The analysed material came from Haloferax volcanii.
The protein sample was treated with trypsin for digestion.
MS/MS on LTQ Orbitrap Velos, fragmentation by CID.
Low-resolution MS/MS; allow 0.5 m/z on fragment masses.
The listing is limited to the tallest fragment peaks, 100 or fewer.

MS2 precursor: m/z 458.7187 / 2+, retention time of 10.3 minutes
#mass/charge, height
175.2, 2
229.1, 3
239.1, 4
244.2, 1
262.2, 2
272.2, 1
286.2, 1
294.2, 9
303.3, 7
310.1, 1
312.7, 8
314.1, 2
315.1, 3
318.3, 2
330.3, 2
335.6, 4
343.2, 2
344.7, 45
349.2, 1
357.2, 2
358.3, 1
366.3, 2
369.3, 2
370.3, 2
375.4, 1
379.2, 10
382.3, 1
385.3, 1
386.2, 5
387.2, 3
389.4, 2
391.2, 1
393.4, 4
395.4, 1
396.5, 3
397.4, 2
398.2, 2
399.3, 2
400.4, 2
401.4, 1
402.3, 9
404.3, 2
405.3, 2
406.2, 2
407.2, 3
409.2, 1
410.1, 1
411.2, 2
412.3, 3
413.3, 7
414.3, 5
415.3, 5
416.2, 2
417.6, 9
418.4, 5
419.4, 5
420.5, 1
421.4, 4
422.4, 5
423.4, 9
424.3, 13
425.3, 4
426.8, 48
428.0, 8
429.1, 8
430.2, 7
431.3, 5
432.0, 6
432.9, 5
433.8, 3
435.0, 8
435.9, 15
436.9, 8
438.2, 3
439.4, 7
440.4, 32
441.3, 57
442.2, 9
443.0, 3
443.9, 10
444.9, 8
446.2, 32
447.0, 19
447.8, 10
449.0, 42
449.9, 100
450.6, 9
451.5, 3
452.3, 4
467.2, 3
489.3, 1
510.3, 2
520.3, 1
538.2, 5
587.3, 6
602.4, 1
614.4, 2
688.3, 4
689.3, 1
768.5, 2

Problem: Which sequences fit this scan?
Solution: LDTHAGM[Oxidation]R
Estimated confidence: firm

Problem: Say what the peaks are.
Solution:
175.2  y1
229.1  b2
294.2  y5^2+
330.3  b3
344.7  y6^2+
379.2  y3
402.3  y7^2+
449.9  p-H2O^2+
467.2  b4
538.2  b5
587.3  y5
688.3  y6
689.3  y6 isotope

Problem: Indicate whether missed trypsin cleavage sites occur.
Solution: Count: 0.

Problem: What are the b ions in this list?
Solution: b2, b3, b4 and b5.

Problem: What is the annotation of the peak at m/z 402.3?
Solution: The peak at m/z 402.3 is assigned to y7^2+, which represents the last 7 residues (DTHAGMR), charge 2+.